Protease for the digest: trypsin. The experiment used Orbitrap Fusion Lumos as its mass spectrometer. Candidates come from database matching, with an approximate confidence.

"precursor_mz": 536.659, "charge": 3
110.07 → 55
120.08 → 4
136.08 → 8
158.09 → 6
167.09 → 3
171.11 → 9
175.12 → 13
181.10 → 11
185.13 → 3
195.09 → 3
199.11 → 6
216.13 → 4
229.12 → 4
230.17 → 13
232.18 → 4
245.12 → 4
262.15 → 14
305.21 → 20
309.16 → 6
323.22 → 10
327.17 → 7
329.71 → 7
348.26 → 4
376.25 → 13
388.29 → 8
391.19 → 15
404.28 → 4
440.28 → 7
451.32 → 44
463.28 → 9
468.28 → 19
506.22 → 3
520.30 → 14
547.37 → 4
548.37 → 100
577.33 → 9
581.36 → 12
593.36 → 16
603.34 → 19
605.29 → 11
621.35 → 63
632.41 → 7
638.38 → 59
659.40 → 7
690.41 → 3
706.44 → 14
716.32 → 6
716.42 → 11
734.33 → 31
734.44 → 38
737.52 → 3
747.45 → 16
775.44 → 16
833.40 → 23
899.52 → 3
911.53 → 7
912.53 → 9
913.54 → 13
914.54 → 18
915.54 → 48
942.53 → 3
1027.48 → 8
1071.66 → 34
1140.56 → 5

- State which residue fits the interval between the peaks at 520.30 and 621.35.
  They sit 101.05 apart, and that matches threonine (T) (residue mass 101.05).

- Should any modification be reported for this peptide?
  Yes. Modification entry: a TMTpro tag on the N-terminus and a TMTpro tag on K10.

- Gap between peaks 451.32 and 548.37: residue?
  Taking the difference yields 97.05, in agreement with proline (P), residue mass 97.05.

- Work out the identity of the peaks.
  whole tag at 305.21; internal-PTQ-18 at 309.16; internal-PTQ at 327.17; a1 at 348.26; b1 at 376.25; y1 at 451.32; b2 at 463.28; b3 at 520.30; y2 at 548.37; a4 at 593.36; b4-18 at 603.34; b4 at 621.35; y3-17 at 659.40; a5 at 706.44; b5-18 at 716.42; b5 at 734.44

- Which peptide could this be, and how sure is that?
  (tmtpro)-ASGTLPTQPK(tmtpro)
Posterior probability: 99%
Further peaks fit a co-eluting peptide: (tmtpro)-YLGHVEVDESR, charge 3, m/z 536.62; its peaks: y1 at 175.12; y2 at 262.15; y3 at 391.19; y4 at 506.22; b2 at 581.36; y5 at 605.29; b3 at 638.38; y6 at 734.33; b4 at 775.44; y7 at 833.40; y9 at 1027.48; y10 at 1140.56